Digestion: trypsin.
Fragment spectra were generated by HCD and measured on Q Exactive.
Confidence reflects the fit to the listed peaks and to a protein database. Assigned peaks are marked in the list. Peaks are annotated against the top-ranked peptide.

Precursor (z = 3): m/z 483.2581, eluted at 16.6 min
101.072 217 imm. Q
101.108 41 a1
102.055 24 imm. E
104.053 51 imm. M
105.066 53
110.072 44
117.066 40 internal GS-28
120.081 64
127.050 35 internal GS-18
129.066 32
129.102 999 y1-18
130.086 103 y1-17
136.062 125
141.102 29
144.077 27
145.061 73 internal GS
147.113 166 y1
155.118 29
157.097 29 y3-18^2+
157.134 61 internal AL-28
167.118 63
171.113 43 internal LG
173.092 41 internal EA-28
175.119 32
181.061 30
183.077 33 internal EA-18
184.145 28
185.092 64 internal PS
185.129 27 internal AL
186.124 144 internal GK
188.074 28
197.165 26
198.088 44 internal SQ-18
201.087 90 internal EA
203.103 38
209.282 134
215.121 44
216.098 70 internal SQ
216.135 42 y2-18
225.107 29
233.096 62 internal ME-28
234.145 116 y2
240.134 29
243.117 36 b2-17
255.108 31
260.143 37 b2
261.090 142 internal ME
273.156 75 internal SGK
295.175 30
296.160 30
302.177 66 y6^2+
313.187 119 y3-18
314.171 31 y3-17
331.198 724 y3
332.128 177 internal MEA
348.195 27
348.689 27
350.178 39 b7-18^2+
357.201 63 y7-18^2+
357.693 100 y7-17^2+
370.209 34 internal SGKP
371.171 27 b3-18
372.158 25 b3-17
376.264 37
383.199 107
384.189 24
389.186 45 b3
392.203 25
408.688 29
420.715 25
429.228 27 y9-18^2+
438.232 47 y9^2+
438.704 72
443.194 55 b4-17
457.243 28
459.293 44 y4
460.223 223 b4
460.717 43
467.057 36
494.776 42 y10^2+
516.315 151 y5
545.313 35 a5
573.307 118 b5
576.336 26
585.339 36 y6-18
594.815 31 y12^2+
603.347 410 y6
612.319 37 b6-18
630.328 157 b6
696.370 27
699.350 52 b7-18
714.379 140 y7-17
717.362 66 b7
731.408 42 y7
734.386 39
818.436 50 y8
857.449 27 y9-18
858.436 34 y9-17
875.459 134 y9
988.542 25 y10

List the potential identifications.
KMEALGSQSGKPSK
Match confidence: almost certain, 99%
Other contenders: -